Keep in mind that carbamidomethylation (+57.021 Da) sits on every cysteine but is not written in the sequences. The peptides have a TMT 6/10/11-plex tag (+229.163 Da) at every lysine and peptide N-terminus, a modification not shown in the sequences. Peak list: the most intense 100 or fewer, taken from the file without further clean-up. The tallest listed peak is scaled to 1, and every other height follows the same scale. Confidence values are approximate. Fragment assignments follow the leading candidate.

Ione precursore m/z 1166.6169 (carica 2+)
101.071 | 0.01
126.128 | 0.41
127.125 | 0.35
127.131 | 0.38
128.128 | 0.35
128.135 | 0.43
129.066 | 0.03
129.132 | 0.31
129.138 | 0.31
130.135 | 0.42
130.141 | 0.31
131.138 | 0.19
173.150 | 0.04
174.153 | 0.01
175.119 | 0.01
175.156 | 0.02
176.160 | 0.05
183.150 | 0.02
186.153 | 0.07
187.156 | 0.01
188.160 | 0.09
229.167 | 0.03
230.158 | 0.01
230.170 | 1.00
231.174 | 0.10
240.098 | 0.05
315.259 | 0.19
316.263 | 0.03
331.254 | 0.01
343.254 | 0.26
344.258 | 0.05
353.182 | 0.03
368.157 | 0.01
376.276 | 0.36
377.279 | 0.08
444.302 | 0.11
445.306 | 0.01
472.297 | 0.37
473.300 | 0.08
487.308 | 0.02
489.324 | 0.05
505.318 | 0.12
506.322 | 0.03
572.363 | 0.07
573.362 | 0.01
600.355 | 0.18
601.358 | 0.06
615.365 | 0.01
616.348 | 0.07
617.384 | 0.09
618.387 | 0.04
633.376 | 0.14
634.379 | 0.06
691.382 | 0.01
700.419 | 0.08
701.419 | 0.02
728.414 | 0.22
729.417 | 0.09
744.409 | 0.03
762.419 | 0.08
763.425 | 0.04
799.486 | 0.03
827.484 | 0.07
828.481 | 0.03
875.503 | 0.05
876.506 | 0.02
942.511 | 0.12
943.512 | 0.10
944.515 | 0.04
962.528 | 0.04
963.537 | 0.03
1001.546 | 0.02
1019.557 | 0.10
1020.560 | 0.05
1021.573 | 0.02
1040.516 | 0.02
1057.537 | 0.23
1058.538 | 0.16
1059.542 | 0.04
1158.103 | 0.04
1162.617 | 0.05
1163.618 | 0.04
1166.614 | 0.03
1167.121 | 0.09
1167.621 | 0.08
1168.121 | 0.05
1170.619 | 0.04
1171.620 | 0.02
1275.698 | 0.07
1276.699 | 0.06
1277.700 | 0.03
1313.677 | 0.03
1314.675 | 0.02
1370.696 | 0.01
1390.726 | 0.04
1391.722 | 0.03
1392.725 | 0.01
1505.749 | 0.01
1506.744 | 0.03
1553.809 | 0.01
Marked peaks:
376.276  y1 +K
505.318  y2 +E
633.376  y3 +Q
762.419  y4 +E
875.503  y5 +L
962.528  y6 +S
1019.557  y7 +G
1162.617  y8 +E[Methyl]
1275.698  y9 +L
1390.726  y10 +D
1505.749  y11 +D
343.254  b1 +L
472.297  b2 +E
600.355  b3 +Q
728.414  b4 +Q
827.484  b5 +V
942.511  b6 +D
1057.537  b7 +D
1170.619  b8 +L
1313.677  b9 +E[Methyl]
1370.696  b10 +G
487.308  y2-H2O
615.365  y3-H2O
616.348  y3-NH3
744.409  y4-H2O
1001.546  y7-H2O
1040.516  b7-NH3
315.259  a1
444.302  a2
572.363  a3
700.419  a4
799.486  a5
1158.103  precursor-NH3^2+
1166.614  precursor^2+
101.071  Imm-Q
230.170  intact tag
126.128  tag reporter
127.125  tag reporter
127.131  tag reporter
128.128  tag reporter
128.135  tag reporter
129.132  tag reporter
129.138  tag reporter
130.135  tag reporter
130.141  tag reporter
131.138  tag reporter
231.174  intact tag isotope
316.263  a1 isotope
344.258  b1 isotope
377.279  y1 isotope
445.306  a2 isotope
473.300  b2 isotope
506.322  y2 isotope
573.362  a3 isotope
601.358  b3 isotope
634.379  y3 isotope
701.419  a4 isotope
729.417  b4 isotope
763.425  y4 isotope
828.481  b5 isotope
876.506  y5 isotope
943.512  b6 isotope
944.515  b6 2nd isotope
963.537  y6 isotope
1020.560  y7 isotope
1058.538  b7 isotope
1059.542  b7 2nd isotope
1163.618  y8 isotope
1171.620  b8 isotope
1276.699  y9 isotope
1277.700  y9 2nd isotope
1314.675  b9 isotope
1391.722  y10 isotope
1392.725  y10 2nd isotope
Best hit: LEQQVDDLE[Methyl]GSLEQEK, probable
PTMs: methylation on E9
Mass error: -0.8 ppm
Backbone bonds with an ion: 15 of 15
Neutral mass: 2331.219 Da
Residues whose order the peaks leave open: none

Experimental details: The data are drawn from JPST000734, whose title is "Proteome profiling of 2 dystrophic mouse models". The sample is from Mus musculus. Sample conditions: strain: C57BL/6 background; material: tibialis anterior muscle; health: mixed: healthy and Duchenne muscular dystrophy models; time: 80 weeks of age; multiplexed genotypes: wild type, mdx, mdx52 (3 mice each); fraction: IEF fraction 08. enzyme=trypsin. Spectra were recorded on Q Exactive using HCD fragmentation.